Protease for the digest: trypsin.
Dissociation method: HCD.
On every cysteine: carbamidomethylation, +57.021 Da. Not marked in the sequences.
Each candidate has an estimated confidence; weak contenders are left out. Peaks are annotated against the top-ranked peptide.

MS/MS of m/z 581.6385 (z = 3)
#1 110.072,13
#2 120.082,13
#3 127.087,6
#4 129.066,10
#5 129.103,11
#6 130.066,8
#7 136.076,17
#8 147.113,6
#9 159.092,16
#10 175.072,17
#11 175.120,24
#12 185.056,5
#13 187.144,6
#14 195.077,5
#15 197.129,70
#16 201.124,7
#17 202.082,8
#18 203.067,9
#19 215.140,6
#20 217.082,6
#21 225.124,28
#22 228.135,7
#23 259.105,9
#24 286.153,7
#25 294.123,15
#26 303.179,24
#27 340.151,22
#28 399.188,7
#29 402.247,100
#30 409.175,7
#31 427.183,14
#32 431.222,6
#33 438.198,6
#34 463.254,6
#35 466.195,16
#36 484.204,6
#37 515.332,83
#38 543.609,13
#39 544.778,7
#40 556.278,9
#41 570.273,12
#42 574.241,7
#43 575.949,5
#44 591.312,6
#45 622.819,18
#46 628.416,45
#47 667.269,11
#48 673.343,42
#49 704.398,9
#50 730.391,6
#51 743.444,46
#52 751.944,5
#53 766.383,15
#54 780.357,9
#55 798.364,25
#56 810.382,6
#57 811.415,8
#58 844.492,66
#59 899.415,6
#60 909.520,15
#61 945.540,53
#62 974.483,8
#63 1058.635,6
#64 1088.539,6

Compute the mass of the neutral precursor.
With 1.00728 as the proton mass, (m/z − 1.00728) × 3 = 1741.894 Da.

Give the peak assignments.
| m/z | ion |
|---|---|
| 175.072 | int(DS-CO) |
| 175.120 | y1 |
| 185.056 | int(DS-H2O) |
| 187.144 | int(LT-CO) |
| 197.129 | a2 |
| 202.082 | int(SN) |
| 203.067 | int(DS) |
| 215.140 | int(LT) |
| 217.082 | int(TD) |
| 225.124 | b2 |
| 228.135 | int(NL) |
| 259.105 | int(GSN) |
| 286.153 | y2-NH3 |
| 303.179 | y2 |
| 340.151 | b3 |
| 399.188 | a4 |
| 402.247 | y3 |
| 409.175 | b4-H2O |
| 427.183 | b4 |
| 466.195 | b5-H2O |
| 484.204 | b5 |
| 515.332 | y4 |
| 628.416 | y5 |
| 667.269 | b7-H2O |
| 743.444 | y6 |
| 780.357 | b8-H2O |
| 798.364 | b8 |
| 844.492 | y7 |
| 899.415 | b9 |
| 945.540 | y8 |

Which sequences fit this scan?
[Gln->pyro-Glu]-QIDSGSNLTTDLIVQR, 0.99

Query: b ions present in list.
b2, b3, b4, b5, b8 and b9.